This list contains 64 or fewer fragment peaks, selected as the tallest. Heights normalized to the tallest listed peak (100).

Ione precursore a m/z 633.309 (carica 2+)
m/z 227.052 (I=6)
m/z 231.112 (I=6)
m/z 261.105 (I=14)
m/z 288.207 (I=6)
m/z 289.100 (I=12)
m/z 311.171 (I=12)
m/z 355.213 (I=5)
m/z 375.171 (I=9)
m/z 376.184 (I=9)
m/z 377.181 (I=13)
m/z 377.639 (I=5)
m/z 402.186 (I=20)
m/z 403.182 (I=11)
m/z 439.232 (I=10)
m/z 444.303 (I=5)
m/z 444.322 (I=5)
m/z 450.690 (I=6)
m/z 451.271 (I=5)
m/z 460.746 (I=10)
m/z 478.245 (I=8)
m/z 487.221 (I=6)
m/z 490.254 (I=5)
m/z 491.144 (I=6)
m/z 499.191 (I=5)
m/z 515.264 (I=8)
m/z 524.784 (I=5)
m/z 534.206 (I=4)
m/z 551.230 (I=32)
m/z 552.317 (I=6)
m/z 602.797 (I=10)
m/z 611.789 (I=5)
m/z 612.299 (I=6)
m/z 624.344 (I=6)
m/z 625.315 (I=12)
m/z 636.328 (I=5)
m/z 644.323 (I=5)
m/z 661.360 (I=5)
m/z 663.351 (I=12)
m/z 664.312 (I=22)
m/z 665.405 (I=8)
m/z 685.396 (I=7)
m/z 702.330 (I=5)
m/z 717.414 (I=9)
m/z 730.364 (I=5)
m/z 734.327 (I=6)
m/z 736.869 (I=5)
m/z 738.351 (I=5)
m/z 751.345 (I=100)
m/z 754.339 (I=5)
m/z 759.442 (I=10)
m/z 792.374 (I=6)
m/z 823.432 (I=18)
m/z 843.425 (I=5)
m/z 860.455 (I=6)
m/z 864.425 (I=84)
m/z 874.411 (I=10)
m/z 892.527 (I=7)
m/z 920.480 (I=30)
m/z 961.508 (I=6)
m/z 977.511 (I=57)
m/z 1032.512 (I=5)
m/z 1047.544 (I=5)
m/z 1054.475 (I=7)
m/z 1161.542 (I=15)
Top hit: NC(+71.04)LLSLC(+71.04)SDR, 0.99
Formula: C50H88N16O18S2 | Monoisotopic mass: 1264.5904 Da | Protein: Protein zyg-11 homolog B (ZYG11B, Q9C0D3) | Neutral mass: 1264.603 Da | Residues whose order the peaks leave open: N1-C2, S8-R10
Explained peaks: 377.181 -> y3, 551.230 -> y4, 664.312 -> y5, 751.345 -> y6, 864.425 -> y7, 977.511 -> y8, 289.100 -> b2, 402.186 -> b3, 515.264 -> b4, 534.206 -> y4-NH3, 734.327 -> y6-NH3, 261.105 -> a2, 375.171 -> int. SLC(+71.04)

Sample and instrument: Species of origin: Homo sapiens. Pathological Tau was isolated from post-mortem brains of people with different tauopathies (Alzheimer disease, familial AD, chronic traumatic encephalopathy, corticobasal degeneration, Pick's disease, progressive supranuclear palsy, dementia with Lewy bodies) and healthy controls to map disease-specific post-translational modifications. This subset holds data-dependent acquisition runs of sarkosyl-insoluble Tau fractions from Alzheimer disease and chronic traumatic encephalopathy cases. Recorded for this sample: material: cerebral cortex; clinical group: chronic traumatic encephalopathy; extract: sarkosyl-insoluble fraction. The peptides come from proteins digested with trypsin. The data come from timsTOF Pro.